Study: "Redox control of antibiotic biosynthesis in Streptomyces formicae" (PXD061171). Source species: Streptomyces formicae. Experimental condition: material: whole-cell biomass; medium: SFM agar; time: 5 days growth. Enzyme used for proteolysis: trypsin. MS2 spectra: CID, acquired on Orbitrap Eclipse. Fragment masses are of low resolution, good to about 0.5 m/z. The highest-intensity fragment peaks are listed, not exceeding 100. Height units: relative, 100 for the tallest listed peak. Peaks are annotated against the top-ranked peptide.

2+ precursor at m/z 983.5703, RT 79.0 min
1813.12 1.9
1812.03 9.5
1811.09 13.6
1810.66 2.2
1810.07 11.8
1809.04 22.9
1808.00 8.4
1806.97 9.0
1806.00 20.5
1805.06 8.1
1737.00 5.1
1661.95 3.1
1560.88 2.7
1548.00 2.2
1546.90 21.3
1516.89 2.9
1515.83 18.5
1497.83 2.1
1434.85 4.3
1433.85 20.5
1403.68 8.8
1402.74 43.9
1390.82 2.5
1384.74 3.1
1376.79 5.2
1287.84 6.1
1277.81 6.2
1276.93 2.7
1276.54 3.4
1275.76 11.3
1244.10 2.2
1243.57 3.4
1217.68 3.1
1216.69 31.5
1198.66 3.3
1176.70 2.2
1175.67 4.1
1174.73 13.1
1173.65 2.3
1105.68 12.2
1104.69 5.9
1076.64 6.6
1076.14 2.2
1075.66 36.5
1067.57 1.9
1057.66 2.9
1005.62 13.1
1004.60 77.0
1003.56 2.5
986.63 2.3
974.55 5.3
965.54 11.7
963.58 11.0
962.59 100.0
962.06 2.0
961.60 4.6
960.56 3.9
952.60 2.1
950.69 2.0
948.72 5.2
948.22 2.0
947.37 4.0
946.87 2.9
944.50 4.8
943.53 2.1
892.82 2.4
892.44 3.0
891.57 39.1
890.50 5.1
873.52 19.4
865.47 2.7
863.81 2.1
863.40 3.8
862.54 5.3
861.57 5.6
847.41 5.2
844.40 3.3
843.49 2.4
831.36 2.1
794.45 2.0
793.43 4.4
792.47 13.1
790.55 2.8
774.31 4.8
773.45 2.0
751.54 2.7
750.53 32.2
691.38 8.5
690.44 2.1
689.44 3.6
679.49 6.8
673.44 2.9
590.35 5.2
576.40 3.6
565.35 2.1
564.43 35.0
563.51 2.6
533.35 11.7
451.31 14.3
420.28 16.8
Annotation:
b1	420.28
y1	451.31
b2	533.35
y2	564.43
y2+i	565.35
b3	590.35
b4-18	673.44
y3	679.49
b4	691.38
y4	750.53
y4+i	751.54
b5	792.47
b5+i	793.43
y5-18	847.41
y5	865.47
b6-18	873.52
b6	891.57
b6+i	892.44
y6-18	944.50
y6	962.59
y6+i	963.58
precursor-18(2+)	974.55
b7-18	986.63
b7	1004.60
b7+i	1005.62
y7-18	1057.66
y7	1075.66
y8	1174.73
y8+i	1175.67
b9-18	1198.66
b9	1216.69
b9+i	1217.68
y9	1275.76
b10	1287.84
y10	1376.79
b11-18	1384.74
b11	1402.74
b11+i	1403.68
y11	1433.85
y11+i	1434.85
b12-18	1497.83
b12	1515.83
b12+i	1516.89
y12	1546.90
y12+i	1548.00
Leading candidate: (tmtpro)-DIGTTVLPDADLK(tmtpro) (0.99)
Formula: C75[13C]14H150N16[15N]4O28
Theoretical neutral mass: 1965.1280 Da
Precursor error: -1.0 ppm
Bond coverage: 12 of 12
Observed mass: 1965.126 Da